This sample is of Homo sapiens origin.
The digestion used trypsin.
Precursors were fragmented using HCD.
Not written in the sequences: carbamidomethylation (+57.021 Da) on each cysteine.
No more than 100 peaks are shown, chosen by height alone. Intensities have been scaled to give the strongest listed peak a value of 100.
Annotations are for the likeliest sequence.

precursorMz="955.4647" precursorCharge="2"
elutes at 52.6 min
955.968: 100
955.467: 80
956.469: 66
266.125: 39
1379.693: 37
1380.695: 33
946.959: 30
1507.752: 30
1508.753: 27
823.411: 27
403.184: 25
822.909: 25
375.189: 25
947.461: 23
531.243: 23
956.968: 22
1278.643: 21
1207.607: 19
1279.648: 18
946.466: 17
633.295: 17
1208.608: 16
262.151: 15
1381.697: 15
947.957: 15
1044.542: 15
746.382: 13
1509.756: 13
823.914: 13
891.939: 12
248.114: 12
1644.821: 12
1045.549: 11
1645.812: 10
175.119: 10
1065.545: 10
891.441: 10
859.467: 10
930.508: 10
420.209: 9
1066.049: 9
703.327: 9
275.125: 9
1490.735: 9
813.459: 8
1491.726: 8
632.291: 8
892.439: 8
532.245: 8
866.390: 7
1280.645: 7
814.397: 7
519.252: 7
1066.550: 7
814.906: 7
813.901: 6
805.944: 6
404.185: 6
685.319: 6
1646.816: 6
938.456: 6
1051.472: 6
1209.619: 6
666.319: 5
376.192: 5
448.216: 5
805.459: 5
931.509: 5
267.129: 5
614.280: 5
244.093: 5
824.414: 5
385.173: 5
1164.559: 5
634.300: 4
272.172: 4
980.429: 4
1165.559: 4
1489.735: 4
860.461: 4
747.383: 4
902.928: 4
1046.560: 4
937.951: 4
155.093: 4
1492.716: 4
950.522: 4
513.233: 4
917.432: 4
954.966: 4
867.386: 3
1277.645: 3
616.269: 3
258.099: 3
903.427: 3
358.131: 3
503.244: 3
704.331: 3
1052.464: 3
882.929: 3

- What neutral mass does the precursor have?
  Neutral mass: 1908.915 Da; formula: (m/z − 1.00728) × 2.

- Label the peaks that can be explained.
  y1 175.119, b3-H2O 248.114, y2 262.151, b3 266.125, b3 isotope 267.129, int. HH 275.125, a4 375.189, a4 isotope 376.192, b4-H2O 385.173, b4 403.184, b4 isotope 404.185, y4 448.216, b5-H2O 513.233, y5 519.252, b5 531.243, b5 isotope 532.245, b6-H2O 614.280, y6-NH3 616.269, b6 632.291, y6 633.295, y6 isotope 634.300, b7-H2O 685.319, b7 703.327, b7 isotope 704.331, y7 746.382, y7 isotope 747.383, y15-H2O++ 813.901, y15-NH3++ 814.397, y15-NH3++ isotope 814.906, y15++ 822.909, y15++ isotope 823.411, y15++ 2nd isotope 823.914, y15++ 3rd isotope 824.414, y8 859.467, b8 866.390, b8 isotope 867.386, y16-NH3++ 882.929, y16++ 891.441, y16++ isotope 891.939, y16++ 2nd isotope 892.439, y9 930.508, y9 isotope 931.509, precursor-H2O++ 946.466, precursor-NH3++ 946.959, precursor-NH3++ isotope 947.461, precursor-NH3++ 2nd isotope 947.957, precursor++ 955.467, precursor++ isotope 955.968, precursor++ 2nd isotope 956.469, precursor++ 3rd isotope 956.968, b9 980.429, y10 1044.542, y10 isotope 1045.549, y10 2nd isotope 1046.560, b10 1051.472, b11 1164.559, b11 isotope 1165.559, y11 1207.607, y11 isotope 1208.608, y11 2nd isotope 1209.619, b12 1277.645, y12 1278.643, y12 isotope 1279.648, y12 2nd isotope 1280.645, y13 1379.693, y13 isotope 1380.695, y13 2nd isotope 1381.697, y14-H2O 1489.735, y14-NH3 1490.735, y14-NH3 isotope 1491.726, y14 1507.752, y14 isotope 1508.753, y14 2nd isotope 1509.756, y15 1644.821, y15 isotope 1645.812, y15 2nd isotope 1646.816

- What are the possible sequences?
  AGHHQTAYNALLNAGESR, probability 0.99

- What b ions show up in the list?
  b3, b4, b5, b6, b7, b8, b9, b10, b11 and b12.

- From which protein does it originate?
  Serine/threonine-protein kinase ATR (ATR, Q13535), residues 1934 to 1951.